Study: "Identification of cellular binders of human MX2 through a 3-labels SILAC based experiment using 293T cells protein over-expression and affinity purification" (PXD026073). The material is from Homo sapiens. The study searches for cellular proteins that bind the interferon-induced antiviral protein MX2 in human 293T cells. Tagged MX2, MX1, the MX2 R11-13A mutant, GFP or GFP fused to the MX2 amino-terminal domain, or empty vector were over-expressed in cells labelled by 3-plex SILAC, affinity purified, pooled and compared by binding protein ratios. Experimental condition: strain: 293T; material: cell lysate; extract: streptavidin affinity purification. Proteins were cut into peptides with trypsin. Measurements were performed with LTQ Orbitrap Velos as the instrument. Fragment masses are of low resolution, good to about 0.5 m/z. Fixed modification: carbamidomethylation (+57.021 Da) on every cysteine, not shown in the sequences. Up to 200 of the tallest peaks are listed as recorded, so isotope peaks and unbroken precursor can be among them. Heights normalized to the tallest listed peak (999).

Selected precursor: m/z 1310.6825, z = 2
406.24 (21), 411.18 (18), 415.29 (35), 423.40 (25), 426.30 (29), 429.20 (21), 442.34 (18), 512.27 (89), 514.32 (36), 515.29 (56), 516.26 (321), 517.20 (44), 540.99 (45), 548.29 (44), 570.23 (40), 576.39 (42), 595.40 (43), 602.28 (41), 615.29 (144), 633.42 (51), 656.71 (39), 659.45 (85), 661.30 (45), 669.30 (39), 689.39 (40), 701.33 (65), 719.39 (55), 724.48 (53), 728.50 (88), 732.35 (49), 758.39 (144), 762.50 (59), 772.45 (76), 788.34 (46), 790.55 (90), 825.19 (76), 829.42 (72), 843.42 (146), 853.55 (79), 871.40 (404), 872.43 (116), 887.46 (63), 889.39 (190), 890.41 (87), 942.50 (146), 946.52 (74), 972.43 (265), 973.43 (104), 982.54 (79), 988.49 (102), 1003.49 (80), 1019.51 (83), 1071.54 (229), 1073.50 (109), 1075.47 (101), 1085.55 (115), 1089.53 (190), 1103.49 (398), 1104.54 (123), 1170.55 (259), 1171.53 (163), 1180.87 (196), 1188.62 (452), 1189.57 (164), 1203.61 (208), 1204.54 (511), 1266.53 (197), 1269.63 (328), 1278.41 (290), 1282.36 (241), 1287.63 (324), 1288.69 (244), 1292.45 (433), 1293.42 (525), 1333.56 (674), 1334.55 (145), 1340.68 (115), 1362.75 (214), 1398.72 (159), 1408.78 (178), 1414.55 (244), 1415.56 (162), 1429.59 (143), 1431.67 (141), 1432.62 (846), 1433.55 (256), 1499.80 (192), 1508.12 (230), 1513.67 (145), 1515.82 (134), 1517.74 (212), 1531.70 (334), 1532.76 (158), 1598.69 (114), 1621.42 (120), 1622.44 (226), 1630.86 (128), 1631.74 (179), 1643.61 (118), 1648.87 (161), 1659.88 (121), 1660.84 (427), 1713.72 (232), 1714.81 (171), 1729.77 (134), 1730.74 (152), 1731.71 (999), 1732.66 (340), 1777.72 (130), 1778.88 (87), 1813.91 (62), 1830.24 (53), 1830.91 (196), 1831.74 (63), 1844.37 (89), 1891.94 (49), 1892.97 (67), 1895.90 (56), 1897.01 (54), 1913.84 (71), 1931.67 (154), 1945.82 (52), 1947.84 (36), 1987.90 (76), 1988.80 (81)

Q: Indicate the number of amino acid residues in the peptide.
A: 23 residues long.

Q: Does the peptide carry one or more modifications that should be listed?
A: Reportable modification: yes; a SILAC label on K23.

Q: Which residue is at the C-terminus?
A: K (lysine).

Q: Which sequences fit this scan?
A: {"GILEYLTVAEVVETMEDLVTYTK(+4)": 0.99}

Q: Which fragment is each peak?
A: 415.29 -> y3 | 516.26 -> y4 | 615.29 -> y5 | 728.50 -> y6 | 843.42 -> y7 | 972.43 -> y8 | 1103.49 -> y9 | 1204.54 -> y10 | 1333.56 -> y11 | 1432.62 -> y12 | 1531.70 -> y13 | 1660.84 -> y14 | 1731.71 -> y15 | 1830.91 -> y16 | 1282.36 -> y22 2+ | 689.39 -> b6 | 889.39 -> b8 | 1089.53 -> b10 | 1188.62 -> b11 | 1287.63 -> b12 | 1517.74 -> b14 | 1648.87 -> b15 | 1777.72 -> b16 | 1892.97 -> b17 | 1085.55 -> y9-H2O | 1513.67 -> y13-H2O | 1813.91 -> y16-NH3 | 1913.84 -> y17-H2O | 772.45 -> b7-H2O | 871.40 -> b8-H2O | 942.50 -> b9-H2O | 1071.54 -> b10-H2O | 1170.55 -> b11-H2O | 1269.63 -> b12-H2O | 1398.72 -> b13-H2O | 1499.80 -> b14-H2O | 1630.86 -> b15-H2O | 1987.90 -> b18-H2O | 548.29 -> a5 | 661.30 -> a6 | 762.50 -> a7 | 517.20 -> y4 iso1 | 872.43 -> b8-H2O iso1 | 890.41 -> b8 iso1 | 973.43 -> y8 iso1 | 1104.54 -> y9 iso1 | 1171.53 -> b11-H2O iso1 | 1189.57 -> b11 iso1 | 1288.69 -> b12 iso1 | 1334.55 -> y11 iso1 | 1433.55 -> y12 iso1 | 1532.76 -> y13 iso1 | 1732.66 -> y15 iso1 | 1778.88 -> b16 iso1 | 1831.74 -> y16 iso1 | 1988.80 -> b18-H2O iso1

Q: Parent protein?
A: Vinculin (VCL, P18206), residues 140 to 162.

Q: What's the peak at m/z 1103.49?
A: m/z 1103.49, ion y9, the last 9 residues (MEDLVTYTK), charge 1+.